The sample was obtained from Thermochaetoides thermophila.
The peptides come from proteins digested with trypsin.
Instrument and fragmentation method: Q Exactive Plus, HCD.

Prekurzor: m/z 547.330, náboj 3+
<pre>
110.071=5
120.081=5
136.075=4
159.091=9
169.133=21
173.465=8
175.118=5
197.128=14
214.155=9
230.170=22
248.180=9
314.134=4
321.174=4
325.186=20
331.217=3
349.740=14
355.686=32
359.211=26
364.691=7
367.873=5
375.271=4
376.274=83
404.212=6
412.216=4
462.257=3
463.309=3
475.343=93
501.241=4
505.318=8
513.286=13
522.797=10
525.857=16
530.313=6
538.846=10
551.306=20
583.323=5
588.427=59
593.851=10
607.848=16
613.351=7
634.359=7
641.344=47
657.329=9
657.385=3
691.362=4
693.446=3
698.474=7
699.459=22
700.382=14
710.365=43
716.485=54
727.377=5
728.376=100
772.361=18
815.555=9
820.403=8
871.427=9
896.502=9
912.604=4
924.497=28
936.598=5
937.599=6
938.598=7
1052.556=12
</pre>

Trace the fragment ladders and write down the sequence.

The precursor has m/z 547.330 and charge 3+, which gives a neutral mass of 1638.968 Da.

Beginning at water plus a proton (19.018), read the y ions from the C-terminus:
y1 376.274: +357.256 = K(+229.16)
y2 475.343: +99.069 = V
y3 588.427: +113.084 = L/I
y4 716.485: +128.058 = Q
y5 815.555: +99.070 = V
y6 912.604: +97.049 = P
Going from the last y ion to the whole peptide (MH+): 727.37 = a gap, not read here

Start at 1.007 (a proton) and follow the b series from the N-terminus:
b1 359.211: +358.204 = E with the terminal +229.16
b3 513.286: +154.075 = a gap that fits G + P (order open)
b4 641.344: +128.058 = Q
b5 728.376: +87.032 = S
b7 924.497: +196.121 = a gap that fits P + V (order open)
b8 1052.556: +128.059 = Q
Whole peptide (MH+, less water) minus the last b ion: 569.41 = a gap, not read here

So far the sequence reads (tmt)-E[154.075]QSPVQLVK(tmt), with masses in place of the unread parts. Any L could be I.

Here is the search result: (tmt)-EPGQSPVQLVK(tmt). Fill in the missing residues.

154.075 Da is PG, whose residues add up to 154.074.
Its calculated mass is 1638.971 Da, and the precursor gives 1638.968.

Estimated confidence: 99%
Labelled peaks: 169.133 [PV-CO internal], 197.128 [PV internal], 230.170 [intact tag], 325.186 [PVQ internal], 331.217 [a(1)], 359.211 [b(1)], 376.274 [y(1)], 412.216 [QSPV internal], 475.343 [y(2)], 513.286 [b(3)], 588.427 [y(3)], 613.351 [a(4)], 641.344 [b(4)], 698.474 [y(4)-H2O], 699.459 [y(4)-NH3], 700.382 [a(5)], 710.365 [b(5)-H2O], 716.485 [y(4)], 728.376 [b(5)], 815.555 [y(5)], 896.502 [a(7)], 912.604 [y(6)], 924.497 [b(7)], 1052.556 [b(8)]